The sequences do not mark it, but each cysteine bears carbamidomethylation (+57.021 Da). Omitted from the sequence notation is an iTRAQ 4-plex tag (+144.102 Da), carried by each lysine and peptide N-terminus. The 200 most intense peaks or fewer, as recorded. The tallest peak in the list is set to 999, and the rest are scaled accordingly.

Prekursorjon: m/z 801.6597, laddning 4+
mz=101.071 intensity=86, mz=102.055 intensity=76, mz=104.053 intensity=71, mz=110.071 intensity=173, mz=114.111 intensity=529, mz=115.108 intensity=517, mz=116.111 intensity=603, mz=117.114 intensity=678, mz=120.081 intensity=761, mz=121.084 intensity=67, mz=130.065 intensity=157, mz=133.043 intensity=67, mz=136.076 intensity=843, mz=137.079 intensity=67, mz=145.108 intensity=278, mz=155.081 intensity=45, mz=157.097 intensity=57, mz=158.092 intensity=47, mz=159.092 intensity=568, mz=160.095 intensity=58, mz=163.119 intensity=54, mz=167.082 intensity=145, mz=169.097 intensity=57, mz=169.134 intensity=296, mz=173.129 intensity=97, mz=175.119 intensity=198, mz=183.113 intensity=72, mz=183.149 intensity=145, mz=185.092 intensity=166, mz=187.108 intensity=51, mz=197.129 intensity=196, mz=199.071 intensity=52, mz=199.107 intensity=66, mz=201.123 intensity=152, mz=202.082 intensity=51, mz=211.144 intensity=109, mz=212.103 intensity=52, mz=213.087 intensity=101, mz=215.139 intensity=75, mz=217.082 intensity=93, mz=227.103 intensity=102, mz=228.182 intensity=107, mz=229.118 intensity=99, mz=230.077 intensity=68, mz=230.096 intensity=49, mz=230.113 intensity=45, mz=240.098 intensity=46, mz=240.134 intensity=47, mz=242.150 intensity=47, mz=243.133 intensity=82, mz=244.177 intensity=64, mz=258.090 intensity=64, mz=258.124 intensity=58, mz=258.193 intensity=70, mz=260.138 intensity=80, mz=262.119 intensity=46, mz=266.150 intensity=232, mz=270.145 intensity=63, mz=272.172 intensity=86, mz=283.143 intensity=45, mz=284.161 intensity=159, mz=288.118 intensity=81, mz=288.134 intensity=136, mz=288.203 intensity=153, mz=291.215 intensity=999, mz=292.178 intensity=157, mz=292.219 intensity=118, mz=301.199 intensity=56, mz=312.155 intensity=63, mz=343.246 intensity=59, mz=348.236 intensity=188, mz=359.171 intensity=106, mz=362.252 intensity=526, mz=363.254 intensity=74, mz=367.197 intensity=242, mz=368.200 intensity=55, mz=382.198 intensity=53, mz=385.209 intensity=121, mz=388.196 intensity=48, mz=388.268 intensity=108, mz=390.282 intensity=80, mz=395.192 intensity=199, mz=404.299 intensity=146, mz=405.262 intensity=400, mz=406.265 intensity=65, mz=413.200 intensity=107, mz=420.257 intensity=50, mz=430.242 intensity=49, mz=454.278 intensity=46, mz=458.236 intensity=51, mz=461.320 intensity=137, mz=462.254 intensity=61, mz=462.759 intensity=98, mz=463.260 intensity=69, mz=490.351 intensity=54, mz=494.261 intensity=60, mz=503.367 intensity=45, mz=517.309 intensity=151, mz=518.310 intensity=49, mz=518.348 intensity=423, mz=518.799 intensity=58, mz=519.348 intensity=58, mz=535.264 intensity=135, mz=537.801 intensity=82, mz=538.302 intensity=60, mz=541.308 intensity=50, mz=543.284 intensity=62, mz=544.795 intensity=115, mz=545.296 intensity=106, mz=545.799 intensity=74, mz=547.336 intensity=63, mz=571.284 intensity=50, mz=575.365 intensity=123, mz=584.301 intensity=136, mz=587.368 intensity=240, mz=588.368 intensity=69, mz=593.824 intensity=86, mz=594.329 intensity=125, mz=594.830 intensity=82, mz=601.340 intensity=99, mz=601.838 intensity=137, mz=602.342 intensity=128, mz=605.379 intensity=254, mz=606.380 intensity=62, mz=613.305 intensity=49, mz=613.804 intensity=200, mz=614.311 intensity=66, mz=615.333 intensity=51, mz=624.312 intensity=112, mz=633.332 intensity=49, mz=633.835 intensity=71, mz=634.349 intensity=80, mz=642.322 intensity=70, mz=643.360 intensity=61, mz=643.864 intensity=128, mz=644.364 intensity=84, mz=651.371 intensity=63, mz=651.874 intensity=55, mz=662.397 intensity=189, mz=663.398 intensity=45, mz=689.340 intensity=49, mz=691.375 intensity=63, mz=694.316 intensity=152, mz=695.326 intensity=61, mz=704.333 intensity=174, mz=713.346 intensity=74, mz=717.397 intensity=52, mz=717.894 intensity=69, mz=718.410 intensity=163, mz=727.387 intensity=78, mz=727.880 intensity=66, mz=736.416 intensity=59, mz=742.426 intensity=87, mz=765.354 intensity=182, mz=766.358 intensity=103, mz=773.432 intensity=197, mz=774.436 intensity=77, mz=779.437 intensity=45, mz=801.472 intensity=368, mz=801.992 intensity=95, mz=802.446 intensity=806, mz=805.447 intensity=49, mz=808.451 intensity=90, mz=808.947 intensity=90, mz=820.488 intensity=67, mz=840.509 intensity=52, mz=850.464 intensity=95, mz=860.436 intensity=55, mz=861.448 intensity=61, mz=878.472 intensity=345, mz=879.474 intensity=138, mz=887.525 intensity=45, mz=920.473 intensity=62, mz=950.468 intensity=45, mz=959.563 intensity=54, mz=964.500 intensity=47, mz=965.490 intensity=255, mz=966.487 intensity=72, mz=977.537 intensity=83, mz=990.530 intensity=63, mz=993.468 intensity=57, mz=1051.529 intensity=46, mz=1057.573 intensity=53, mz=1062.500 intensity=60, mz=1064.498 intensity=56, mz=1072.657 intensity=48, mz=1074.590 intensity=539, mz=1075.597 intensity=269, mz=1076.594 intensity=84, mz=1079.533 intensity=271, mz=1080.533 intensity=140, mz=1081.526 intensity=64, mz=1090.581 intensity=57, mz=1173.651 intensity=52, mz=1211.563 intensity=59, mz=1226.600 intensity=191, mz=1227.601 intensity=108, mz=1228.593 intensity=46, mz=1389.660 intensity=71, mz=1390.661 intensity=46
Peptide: FIISMNDNFYPSVTWAVPVSESNVAK - confident
Mods: only the fixed ones; Molecular formula: C142[13C]6H223N33[15N]2O42S; Calculated monoisotopic mass: 3202.6253 Da; Backbone bonds with an ion: 19 of 25; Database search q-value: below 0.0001; Species: Mus musculus; Neutral mass: 3202.610 Da
Peak labels:
m/z 291.22: y1
m/z 136.08: imm. Y
m/z 120.08: imm. F
m/z 117.11: reporter ion
m/z 116.11: reporter ion
m/z 159.09: imm. W
m/z 1074.59: y9
m/z 114.11: reporter ion
m/z 362.25: y2
m/z 115.11: reporter ion
m/z 518.35: b3
m/z 405.26: b2
m/z 878.47: y7
m/z 169.13: int(VP-28)
m/z 145.11: intact tag
m/z 1079.53: b8
m/z 1075.60: y9 13C
m/z 965.49: b7
m/z 605.38: b4
m/z 587.37: b4-18
m/z 266.15: int(PSV-18)
m/z 773.43: y6-18
m/z 197.13: int(VP)
m/z 1226.60: b9
m/z 662.40: y5
m/z 185.09: int(PS)
m/z 718.41: b5-18
m/z 284.16: int(PSV)
m/z 292.18: b1
m/z 201.12: int(IS)
m/z 167.08: int(PS-18)
m/z 1080.53: b8 13C
m/z 879.47: y7 13C
m/z 461.32: y3
m/z 288.13: int(TW)
m/z 575.37: y4
m/z 385.21: int(PSVT)
m/z 292.22: y1 13C
m/z 1227.60: b9 13C
m/z 359.17: int(TWA)
m/z 173.13: int(IS-28)
m/z 850.46: b6
m/z 217.08: int(SE)
m/z 1076.59: y9 13C2
m/z 977.54: y8
m/z 537.80: y9(2+)
m/z 260.14: int(TW-28)
m/z 774.44: y6-18 13C
m/z 102.06: imm. E
m/z 363.25: y2 13C
m/z 183.11: int(IS-18)
m/z 966.49: b7 13C
m/z 104.05: imm. M
m/z 1389.66: b10
m/z 642.32: int(PSVTWA)
m/z 588.37: b4-18 13C
m/z 230.08: int(ND)
m/z 121.08: imm. F 13C
m/z 137.08: imm. Y 13C
m/z 406.27: b2 13C
m/z 606.38: b4 13C
m/z 861.45: y7-17
m/z 538.30: y9(2+) 13C
m/z 1062.50: b8-17
m/z 736.42: b5
m/z 160.10: imm. W 13C
m/z 258.12: int(WA)
m/z 519.35: b3 13C
m/z 157.10: int(PS-28)
m/z 169.10: int(SV-18)
m/z 490.35: a3
m/z 1057.57: y9-17
m/z 1173.65: y10
m/z 199.07: int(SE-18)
m/z 187.11: int(SV)
m/z 202.08: int(SN)
m/z 571.28: int(PSVTW)
m/z 262.12: int(NF)
m/z 1390.66: b10 13C
m/z 663.40: y5 13C

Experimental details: This one is from Mus musculus. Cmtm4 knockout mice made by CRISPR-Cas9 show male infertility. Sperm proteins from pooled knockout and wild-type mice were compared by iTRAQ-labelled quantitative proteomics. Conditions of this sample: material: sperm; itraq mix: Cmtm4 knockout and wild type. enzyme=trypsin. The instrument in this experiment was Q Exactive.